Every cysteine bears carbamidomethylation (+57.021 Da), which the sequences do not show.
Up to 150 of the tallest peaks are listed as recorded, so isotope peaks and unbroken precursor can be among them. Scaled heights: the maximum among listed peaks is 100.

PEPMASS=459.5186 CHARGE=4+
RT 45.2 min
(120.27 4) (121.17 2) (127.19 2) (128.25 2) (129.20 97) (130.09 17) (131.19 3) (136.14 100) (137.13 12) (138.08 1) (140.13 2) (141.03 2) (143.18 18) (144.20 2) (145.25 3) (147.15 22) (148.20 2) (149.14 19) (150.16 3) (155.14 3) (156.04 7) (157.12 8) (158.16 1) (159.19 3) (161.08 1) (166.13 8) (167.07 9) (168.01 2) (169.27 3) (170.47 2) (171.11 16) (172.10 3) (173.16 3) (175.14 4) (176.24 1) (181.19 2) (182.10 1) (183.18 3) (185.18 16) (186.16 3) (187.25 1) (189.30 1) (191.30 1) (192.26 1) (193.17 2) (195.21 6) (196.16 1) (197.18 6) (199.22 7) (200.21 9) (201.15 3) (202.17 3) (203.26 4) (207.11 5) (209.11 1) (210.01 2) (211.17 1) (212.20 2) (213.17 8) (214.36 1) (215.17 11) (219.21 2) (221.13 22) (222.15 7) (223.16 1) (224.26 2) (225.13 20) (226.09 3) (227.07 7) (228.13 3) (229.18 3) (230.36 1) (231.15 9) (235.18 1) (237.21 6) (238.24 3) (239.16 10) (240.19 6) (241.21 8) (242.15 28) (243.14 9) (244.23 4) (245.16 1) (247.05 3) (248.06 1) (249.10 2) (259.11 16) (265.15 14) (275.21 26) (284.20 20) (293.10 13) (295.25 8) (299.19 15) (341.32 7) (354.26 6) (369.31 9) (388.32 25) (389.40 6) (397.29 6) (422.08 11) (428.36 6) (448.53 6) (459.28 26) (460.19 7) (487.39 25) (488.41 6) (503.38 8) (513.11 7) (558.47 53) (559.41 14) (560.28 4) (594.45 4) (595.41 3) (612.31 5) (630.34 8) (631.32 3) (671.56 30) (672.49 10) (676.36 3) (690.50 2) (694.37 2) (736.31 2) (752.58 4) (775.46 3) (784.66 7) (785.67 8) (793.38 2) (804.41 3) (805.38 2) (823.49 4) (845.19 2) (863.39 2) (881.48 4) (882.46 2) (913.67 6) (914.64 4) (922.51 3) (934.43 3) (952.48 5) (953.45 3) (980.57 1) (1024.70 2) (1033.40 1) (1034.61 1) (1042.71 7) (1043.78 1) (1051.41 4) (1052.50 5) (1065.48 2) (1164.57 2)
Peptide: VAKETTYEEILAVLKK (0.99)
Monoisotopic mass: 1834.0452 Da | Mass error: +0.1 ppm | Matched intensity: 45% | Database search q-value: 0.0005 | Protein match: Glyceraldehyde-3-phosphate dehydrogenase (gapA, A0A1G5HCQ8)
Peak identities: y1-18 at 129.20, Imm-Y at 136.14, a2 at 143.18, y1 at 147.15, b2 at 171.11, b5^2+ at 265.15, y2 at 275.21, b3 at 299.19, y3 at 388.32, y3 iso1 at 389.40, b4 at 428.36, y4 at 487.39, y4 iso1 at 488.41, y5 at 558.47, y5 iso1 at 559.41, b6 at 630.34, b6 iso1 at 631.32, y6 at 671.56, y6 iso1 at 672.49, b7-18 at 775.46, y7 at 784.66, b7 at 793.38, y8 at 913.67, y8 iso1 at 914.64, b8 at 922.51, y9 at 1042.71, y9 iso1 at 1043.78, b10 at 1164.57

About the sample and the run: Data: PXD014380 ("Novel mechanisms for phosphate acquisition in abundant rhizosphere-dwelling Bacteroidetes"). Origin (species): Flavobacterium sp. 316. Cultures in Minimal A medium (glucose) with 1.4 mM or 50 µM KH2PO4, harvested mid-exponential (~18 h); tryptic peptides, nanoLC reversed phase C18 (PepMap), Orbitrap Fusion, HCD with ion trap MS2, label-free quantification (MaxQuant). Recorded for this sample: strain: DSM2064 (UW101); treatment: phosphate replete; dose: 1.4 mM KH2PO4; medium: Minimal A medium with glucose. The proteins underwent trypsin digestion. The mass spectrometer was Orbitrap Fusion ETD. Fragment m/z values are accurate only to about 0.5.